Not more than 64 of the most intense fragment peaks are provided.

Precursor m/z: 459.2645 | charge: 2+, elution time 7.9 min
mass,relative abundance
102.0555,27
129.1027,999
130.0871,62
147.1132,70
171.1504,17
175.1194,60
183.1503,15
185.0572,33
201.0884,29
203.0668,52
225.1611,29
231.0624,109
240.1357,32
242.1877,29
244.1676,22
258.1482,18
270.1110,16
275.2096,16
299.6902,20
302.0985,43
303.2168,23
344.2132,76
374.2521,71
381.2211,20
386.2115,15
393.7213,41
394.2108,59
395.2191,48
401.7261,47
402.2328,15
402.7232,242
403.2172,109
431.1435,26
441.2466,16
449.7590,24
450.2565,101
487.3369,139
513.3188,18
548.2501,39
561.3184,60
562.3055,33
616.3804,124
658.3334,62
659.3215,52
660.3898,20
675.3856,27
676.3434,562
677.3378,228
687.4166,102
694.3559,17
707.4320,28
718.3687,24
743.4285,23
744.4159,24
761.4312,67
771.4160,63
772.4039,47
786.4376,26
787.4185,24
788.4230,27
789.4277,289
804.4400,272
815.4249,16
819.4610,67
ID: unknown
Observed mass: 916.514 Da

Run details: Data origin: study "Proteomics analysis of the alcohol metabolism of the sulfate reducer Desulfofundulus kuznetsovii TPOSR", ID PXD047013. The sample is from Desulfofundulus sp. TPOSR. Sample conditions: strain: TPOSR (DSM 110707); genome: GCF_011393055.1; material: cells; treatment: lactate (20 mM) as electron donor; time: mid-exponential phase. The enzyme used for digestion was trypsin. Which instrument and fragmentation? Orbitrap Exploris 480 and HCD.